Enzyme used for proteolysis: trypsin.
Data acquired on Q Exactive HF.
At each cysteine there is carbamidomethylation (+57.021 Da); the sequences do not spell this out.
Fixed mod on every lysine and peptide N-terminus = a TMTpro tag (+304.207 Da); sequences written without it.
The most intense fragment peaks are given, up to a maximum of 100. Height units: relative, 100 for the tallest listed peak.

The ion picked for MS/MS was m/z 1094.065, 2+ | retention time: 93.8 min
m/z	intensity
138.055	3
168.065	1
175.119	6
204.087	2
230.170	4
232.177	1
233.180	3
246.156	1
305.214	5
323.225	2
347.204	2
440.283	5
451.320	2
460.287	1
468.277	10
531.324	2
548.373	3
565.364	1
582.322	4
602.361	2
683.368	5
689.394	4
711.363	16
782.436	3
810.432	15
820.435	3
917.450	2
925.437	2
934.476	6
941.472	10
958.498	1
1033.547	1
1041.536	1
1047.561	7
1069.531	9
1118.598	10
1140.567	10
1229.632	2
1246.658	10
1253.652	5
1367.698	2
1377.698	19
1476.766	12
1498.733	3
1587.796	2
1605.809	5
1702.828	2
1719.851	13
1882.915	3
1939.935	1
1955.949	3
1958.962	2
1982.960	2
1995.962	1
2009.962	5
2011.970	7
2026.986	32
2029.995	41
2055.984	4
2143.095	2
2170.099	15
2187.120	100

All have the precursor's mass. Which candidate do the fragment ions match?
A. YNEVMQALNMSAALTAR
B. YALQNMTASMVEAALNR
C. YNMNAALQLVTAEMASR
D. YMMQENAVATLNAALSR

YNEVMQALNMSAALTAR, candidate A.

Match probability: 0.99
What each peak is: precursor at 2187.120, y13 at 1377.698, b3 at 711.363, b4 at 810.432, y16 at 1719.851, y14 at 1476.766, b7 at 1140.567, y12 at 1246.658, y11 at 1118.598, b1 at 468.277, b5 at 941.472, b6 at 1069.531, y10 at 1047.561, y9 at 934.476, y1 at 175.119, b8 at 1253.652, y15 at 1605.809, intact tag at 305.214, a1 at 440.283, a3 at 683.368, b2 at 582.322, y7 at 689.394, b10 at 1498.733, a4 at 782.436, y8 at 820.435, b9 at 1367.698, y5 at 531.324, y12-NH3 at 1229.632, y6 at 602.361, y16-NH3 at 1702.828, y3 at 347.204, y15-H2O at 1587.796, y9-NH3 at 917.450, y4 at 460.287, a6 at 1041.536, y2 at 246.156